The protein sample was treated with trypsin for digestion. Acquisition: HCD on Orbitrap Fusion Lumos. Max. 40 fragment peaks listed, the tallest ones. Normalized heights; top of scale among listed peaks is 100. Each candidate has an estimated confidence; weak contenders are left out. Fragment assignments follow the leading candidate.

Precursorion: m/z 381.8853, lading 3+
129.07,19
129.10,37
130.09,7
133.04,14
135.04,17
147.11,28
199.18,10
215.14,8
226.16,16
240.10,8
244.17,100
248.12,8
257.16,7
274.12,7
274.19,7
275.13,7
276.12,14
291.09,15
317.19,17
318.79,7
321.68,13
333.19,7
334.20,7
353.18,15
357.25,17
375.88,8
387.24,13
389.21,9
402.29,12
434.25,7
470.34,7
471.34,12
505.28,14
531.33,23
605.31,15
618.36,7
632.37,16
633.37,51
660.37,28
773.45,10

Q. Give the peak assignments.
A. 147.11 -> y1 +K, 402.29 -> y3 +VR, 531.33 -> y4 +E, 660.37 -> y5 +E, 773.45 -> y6 +L, 387.24 -> y6²⁺, 129.10 -> y1-H2O, 130.09 -> y1-NH3, 257.16 -> y4-H2O²⁺, 321.68 -> y5-H2O²⁺, 240.10 -> b2-H2O, 353.18 -> b3-H2O, 375.88 -> precursor-H2O³⁺

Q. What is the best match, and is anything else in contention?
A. QELLEEVRK
Estimated probability: 99%

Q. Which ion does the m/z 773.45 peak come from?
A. The peak at m/z 773.45 is y6: the last 6 residues (LEEVRK), charge 1+.

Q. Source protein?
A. Vasodilator-stimulated phosphoprotein (Vasp, P70460), residues 344 to 352.